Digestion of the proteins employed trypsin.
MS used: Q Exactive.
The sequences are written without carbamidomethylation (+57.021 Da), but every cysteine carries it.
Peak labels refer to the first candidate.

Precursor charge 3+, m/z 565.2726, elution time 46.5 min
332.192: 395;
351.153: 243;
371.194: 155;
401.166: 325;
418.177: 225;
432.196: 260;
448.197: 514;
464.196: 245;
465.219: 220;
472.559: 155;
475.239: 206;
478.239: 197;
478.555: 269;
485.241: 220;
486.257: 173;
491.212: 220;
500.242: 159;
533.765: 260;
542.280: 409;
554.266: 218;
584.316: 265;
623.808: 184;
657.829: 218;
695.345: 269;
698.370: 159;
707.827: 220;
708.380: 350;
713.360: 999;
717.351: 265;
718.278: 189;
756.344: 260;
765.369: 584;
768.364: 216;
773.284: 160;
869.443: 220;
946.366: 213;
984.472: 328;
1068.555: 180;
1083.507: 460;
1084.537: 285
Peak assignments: 332.192 (y3 +NAK) | 485.241 (y4 +H(ox)) | 584.316 (y5 +V) | 713.360 (y6 +E) | 869.443 (y8 +GV) | 984.472 (y9 +D) | 542.280 (y10++ +V) | 623.808 (y11++ +Y) | 448.197 (b3 +FNW) | 695.345 (y6-H2O) | 533.765 (y10-NH3++) | 707.827 (y12-H2O++) | 765.369 (y13-NH3++) | 371.194 (int(VDGV)) | 401.166 (int(DGVE))
Rank 1: FNWYVDGVEVH(ox)NAK
Estimated confidence: good
Mods: oxidation on H11
Formula: C78H108N20O23
Precursor mass error: +3.7 ppm
Cleavages seen: 8 of 13
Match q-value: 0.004